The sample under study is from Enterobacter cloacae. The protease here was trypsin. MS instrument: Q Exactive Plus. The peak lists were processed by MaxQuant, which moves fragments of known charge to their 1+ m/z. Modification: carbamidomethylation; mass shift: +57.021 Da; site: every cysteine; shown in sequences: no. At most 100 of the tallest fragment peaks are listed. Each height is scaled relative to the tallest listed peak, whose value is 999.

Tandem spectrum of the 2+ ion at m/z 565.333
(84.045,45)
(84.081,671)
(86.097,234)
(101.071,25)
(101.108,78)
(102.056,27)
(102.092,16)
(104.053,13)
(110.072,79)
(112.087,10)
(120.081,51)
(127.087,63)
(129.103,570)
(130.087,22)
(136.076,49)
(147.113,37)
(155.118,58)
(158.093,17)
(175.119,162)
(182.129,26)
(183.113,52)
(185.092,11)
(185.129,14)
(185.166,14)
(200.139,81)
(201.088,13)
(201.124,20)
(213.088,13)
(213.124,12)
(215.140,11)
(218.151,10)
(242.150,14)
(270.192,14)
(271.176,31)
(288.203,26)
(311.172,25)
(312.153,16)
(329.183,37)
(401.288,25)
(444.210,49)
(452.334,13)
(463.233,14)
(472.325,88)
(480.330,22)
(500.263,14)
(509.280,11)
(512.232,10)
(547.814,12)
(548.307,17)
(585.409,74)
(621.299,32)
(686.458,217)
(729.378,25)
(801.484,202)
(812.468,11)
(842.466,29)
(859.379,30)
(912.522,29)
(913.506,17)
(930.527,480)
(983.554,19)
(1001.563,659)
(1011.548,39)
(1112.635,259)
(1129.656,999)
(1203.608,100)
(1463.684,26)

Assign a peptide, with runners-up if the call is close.
- KAEDTLALLR [very high, 99%]

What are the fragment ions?
84.045 = E-H2O immonium, 84.081 = K-NH3 immonium, 86.097 = L/I immonium, 101.108 = a_1, 102.056 = E immonium, 112.087 = R-NH3 immonium, 158.093 = y_1-NH3, 175.119 = y_1, 182.129 = b_2-H2O, 183.113 = b_2-NH3, 185.129 = internal-LA, 200.139 = b_2, 201.088 = internal-AE, 215.140 = internal-TL, 270.192 = y_2-H2O, 271.176 = y_2-NH3, 288.203 = y_2, 311.172 = b_3-H2O, 312.153 = b_3-NH3, 329.183 = b_3, 401.288 = y_3, 444.210 = b_4, 472.325 = y_4, 585.409 = y_5, 686.458 = y_6, 729.378 = b_7, 801.484 = y_7, 842.466 = b_8, 912.522 = y_8-H2O, 913.506 = y_8-NH3, 930.527 = y_8, 983.554 = y_9-H2O, 1001.563 = y_9, 1129.656 = parent

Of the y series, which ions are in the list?
y1, y2, y3, y4, y5, y6, y7, y8 and y9.

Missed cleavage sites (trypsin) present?
After K1; 1 in total.

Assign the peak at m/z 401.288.
m/z 401.288 is assigned as y_3, that is, the last 3 residues (LLR), charge 1+.

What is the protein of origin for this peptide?
Recombination-associated protein RdgC (rdgC, A0ABD0BTH9), residues 151 to 160.